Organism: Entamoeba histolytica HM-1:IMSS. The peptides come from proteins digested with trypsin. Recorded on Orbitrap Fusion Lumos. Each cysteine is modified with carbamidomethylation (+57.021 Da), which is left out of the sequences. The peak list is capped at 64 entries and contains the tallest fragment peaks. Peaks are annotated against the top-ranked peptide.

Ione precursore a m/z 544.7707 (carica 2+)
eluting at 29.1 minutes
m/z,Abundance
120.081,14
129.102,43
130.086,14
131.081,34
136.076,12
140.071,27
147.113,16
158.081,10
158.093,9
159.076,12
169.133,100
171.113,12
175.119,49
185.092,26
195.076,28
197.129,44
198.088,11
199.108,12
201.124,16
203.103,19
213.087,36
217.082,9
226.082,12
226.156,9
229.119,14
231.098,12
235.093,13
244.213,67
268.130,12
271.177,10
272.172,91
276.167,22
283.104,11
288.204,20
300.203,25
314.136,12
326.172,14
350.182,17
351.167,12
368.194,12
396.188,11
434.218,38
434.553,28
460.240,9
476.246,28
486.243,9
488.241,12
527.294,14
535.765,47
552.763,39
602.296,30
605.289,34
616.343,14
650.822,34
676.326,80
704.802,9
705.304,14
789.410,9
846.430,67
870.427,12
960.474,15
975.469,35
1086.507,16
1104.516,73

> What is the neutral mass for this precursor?
1087.527 Da, the result of (m/z minus 1.00728) times 2.

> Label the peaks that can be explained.
175.119 → y1 +R
276.167 → y2 +T
476.246 → y4 +AE
605.289 → y5 +E
676.326 → y6 +A
789.410 → y7 +L
846.430 → y8 +G
960.474 → y9 +N
158.093 → y1-NH3
226.082 → b2-NH3
283.104 → b3-NH3
396.188 → b4-NH3
535.765 → precursor-H2O++

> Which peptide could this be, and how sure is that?
1. QNGLAEAETR (confidence 99%)
Further peaks fit a co-eluting peptide: ETTPVEETERPKTD [z=3] - b2 231.098, y2 235.093, y4 460.240, y5 616.343, y8 975.469, y9 1104.516